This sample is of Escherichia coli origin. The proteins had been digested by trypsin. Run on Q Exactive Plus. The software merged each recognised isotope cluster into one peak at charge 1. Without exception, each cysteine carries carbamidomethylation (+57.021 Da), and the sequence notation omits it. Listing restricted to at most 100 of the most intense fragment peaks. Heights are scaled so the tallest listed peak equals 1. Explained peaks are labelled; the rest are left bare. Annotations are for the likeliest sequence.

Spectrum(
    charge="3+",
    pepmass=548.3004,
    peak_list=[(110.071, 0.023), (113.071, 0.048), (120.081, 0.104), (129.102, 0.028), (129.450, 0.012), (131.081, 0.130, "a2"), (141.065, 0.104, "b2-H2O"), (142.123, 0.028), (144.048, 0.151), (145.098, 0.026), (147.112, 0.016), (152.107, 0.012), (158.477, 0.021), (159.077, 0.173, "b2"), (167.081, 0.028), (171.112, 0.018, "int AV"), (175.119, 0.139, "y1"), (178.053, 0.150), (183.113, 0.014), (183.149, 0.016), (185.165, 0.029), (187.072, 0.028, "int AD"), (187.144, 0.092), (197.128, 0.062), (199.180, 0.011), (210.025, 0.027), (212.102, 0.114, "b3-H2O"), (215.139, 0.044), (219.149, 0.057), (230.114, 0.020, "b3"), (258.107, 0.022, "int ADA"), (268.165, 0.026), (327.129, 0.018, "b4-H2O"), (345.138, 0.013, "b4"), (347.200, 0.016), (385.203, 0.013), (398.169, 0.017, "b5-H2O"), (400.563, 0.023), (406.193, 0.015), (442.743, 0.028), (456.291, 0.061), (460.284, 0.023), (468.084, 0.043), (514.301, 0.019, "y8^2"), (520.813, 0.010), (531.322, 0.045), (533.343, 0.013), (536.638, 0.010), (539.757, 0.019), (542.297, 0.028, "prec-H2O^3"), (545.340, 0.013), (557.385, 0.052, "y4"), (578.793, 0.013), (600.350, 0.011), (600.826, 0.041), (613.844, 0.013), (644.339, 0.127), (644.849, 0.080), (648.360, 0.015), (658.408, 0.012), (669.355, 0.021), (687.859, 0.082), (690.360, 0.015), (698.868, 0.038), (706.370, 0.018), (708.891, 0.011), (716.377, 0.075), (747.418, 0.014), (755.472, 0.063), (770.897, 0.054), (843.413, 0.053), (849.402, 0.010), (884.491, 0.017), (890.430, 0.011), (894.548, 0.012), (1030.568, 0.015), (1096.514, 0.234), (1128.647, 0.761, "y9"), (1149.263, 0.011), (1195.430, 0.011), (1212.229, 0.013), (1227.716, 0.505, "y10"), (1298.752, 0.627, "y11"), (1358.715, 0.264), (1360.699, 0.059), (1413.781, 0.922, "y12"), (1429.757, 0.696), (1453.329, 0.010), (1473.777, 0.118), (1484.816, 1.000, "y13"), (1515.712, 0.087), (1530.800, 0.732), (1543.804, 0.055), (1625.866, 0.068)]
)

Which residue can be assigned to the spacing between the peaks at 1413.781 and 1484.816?
The separation is 71.035, consistent with alanine (A) at residue mass 71.037.

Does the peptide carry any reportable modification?
No, none to report.

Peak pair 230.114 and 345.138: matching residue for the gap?
Observed 115.024, residue mass 115.027, matched to aspartate (D).

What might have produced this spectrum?
GTADAVTQNLDIIRR [99%]